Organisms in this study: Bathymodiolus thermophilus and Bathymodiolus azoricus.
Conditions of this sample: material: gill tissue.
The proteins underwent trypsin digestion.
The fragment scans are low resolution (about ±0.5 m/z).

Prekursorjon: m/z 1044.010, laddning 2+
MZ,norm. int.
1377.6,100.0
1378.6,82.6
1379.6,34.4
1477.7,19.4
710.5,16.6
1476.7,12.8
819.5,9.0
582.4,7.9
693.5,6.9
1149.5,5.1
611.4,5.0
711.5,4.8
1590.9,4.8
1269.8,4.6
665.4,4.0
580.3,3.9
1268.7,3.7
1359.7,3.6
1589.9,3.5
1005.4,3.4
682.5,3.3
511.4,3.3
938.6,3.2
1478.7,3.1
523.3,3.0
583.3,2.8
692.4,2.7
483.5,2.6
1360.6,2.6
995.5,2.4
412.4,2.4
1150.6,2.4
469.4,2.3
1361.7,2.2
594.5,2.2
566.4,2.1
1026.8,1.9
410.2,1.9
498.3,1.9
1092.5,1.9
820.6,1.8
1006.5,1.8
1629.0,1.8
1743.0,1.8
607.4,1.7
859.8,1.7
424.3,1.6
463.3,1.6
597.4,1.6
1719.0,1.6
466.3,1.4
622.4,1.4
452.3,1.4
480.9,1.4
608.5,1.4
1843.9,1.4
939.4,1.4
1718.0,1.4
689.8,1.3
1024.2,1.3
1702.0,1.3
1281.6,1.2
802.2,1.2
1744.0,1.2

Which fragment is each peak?
m/z 1377.6: y13
m/z 1378.6: y13 isotope
m/z 710.5: b7
m/z 1476.7: y14
m/z 819.5: y7
m/z 693.5: b7-17
m/z 1149.5: y11
m/z 611.4: b6
m/z 711.5: b7 isotope
m/z 1268.7: b13
m/z 1359.7: y13-18
m/z 1589.9: y15
m/z 1005.4: y9
m/z 682.5: a7
m/z 938.6: b9
m/z 692.4: b7-18
m/z 995.5: b10
m/z 1150.6: y11 isotope
m/z 594.5: b6-17
m/z 566.4: y11-18^2
m/z 498.3: b5
m/z 820.6: y7 isotope
m/z 1006.5: y9 isotope
m/z 607.4: y5
m/z 1843.9: b18
m/z 939.4: b9 isotope

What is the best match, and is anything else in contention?
#1 AQGIQIVPMGSGEPDFDTPK 0.99